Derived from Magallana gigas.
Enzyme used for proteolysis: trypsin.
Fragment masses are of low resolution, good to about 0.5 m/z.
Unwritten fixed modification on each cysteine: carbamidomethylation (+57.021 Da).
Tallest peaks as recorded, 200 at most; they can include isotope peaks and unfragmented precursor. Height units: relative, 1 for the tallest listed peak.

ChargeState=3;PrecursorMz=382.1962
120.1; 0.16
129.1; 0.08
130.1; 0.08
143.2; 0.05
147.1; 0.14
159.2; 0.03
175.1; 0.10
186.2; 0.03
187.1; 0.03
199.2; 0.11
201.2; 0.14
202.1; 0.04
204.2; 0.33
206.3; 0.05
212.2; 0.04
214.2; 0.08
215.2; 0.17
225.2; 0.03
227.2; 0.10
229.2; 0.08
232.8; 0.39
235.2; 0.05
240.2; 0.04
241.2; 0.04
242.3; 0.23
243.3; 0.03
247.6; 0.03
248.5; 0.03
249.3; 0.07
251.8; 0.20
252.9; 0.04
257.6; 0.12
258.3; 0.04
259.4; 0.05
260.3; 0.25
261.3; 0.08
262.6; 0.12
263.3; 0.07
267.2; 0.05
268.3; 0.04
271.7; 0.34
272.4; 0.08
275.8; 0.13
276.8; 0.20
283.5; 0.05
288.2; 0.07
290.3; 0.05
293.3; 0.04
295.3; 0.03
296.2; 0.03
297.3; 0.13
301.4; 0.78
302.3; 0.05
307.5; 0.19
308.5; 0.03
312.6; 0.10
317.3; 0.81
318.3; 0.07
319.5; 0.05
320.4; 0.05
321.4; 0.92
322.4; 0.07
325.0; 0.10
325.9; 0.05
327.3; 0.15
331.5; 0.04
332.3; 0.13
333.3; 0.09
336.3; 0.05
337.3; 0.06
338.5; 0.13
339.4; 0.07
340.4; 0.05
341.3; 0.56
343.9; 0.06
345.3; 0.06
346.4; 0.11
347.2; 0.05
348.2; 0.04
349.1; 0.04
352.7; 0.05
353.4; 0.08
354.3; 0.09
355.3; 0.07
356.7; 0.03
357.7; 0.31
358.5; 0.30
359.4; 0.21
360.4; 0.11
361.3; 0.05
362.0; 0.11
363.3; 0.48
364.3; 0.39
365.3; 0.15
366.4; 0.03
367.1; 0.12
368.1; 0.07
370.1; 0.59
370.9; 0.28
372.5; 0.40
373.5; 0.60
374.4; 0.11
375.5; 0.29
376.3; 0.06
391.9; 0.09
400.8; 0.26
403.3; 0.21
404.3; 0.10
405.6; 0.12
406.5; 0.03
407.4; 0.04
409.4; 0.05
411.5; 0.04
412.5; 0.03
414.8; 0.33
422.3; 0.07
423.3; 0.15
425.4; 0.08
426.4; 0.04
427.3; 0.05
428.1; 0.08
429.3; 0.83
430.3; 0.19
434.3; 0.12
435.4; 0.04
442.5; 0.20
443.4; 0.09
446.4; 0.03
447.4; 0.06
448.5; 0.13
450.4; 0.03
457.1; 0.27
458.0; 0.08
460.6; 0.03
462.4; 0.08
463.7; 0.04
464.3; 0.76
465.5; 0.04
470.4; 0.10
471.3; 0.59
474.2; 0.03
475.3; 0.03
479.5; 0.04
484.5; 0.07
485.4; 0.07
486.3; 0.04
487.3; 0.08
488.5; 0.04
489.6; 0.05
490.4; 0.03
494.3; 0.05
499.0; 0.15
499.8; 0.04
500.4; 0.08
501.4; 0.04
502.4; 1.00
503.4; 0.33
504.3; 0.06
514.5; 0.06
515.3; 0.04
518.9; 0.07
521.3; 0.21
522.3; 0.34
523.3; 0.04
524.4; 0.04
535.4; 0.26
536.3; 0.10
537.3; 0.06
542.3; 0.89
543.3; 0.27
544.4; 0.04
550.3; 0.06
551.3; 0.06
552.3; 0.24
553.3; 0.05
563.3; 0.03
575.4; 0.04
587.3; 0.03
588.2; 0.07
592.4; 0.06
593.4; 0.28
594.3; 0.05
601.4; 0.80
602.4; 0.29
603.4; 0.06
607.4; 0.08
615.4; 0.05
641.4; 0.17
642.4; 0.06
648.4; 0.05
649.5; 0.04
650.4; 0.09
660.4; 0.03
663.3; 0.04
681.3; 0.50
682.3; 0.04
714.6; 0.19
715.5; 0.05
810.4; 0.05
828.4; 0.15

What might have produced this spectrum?
KMYEEFLGK - 99%

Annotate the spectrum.
  147.1 y1
  204.2 y2
  317.3 y3
  464.3 y4
  232.8 y4 2+
  593.4 y5
  297.3 y5 2+
  362.0 y6 2+
  260.3 b2
  423.3 b3
  552.3 b4
  276.8 b4 2+
  681.3 b5
  341.3 b5 2+
  828.4 b6
  414.8 b6 2+
  471.3 b7 2+
  129.1 y1-H2O
  120.1 imm F
  465.5 y4 13C
  553.3 b4 13C
  594.3 y5 13C
  682.3 b5 13C

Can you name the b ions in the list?
b2, b3, b4, b5, b6 and b7.